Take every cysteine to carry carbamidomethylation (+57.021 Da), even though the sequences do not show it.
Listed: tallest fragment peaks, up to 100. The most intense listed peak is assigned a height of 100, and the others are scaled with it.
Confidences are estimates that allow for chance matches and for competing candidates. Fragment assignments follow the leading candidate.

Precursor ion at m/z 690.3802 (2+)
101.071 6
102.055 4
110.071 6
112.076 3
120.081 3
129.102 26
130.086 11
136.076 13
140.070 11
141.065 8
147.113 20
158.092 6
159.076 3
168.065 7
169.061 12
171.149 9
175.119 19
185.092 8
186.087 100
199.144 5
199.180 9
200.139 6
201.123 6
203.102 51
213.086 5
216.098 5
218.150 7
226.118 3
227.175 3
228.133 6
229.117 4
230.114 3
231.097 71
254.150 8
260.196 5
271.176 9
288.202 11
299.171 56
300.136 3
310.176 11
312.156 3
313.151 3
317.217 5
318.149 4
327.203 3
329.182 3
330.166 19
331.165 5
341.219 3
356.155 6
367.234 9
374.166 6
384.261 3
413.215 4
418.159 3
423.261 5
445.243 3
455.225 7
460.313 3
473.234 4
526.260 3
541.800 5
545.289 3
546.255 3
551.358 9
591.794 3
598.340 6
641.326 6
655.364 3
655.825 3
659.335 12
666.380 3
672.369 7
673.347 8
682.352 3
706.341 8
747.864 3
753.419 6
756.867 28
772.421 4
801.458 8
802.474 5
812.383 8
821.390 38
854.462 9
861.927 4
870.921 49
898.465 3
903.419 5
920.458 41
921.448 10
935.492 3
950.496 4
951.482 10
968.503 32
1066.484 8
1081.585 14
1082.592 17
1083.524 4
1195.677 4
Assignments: 147.113 [y(1) +K] | 310.176 [y(2) +Y] | 423.261 [y(3) +L] | 551.358 [y(4) +K] | 666.380 [y(5) +D] | 753.419 [y(6) +S] | 854.462 [y(7) +T] | 968.503 [y(8) +N] | 1081.585 [y(9) +I] | 186.087 [b(2) +AN] | 299.171 [b(3) +L] | 129.102 [y(1)-H2O] | 130.086 [y(1)-NH3] | 950.496 [y(8)-H2O] | 951.482 [y(8)-NH3] | 169.061 [b(2)-NH3] | 812.383 [b(8)-NH3] | 158.092 [a(2)] | 271.176 [a(3)] | 329.182 [internal INT] | 341.219 [internal NLI] | 418.159 [internal NTSD] | 136.076 [immonium Y] | 1082.592 [y(9) iso1]
Assignment: ANLINTSDKLYK 99%
PTMs: none | Error: +0.2 ppm | Explained intensity: 36% | Bond coverage: 10 of 11 | Organism: Mus musculus | Measured neutral mass: 1378.746 Da | Order taken from the database: A1-N2

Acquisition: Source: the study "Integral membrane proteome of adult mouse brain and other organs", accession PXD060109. Material from Mus musculus was analysed. Conditions of this sample: genotype: wild type; material: skeletal muscle; extract: integral membrane fraction (carbonate-extracted); time: adult. Peptides were produced with trypsin as the protease.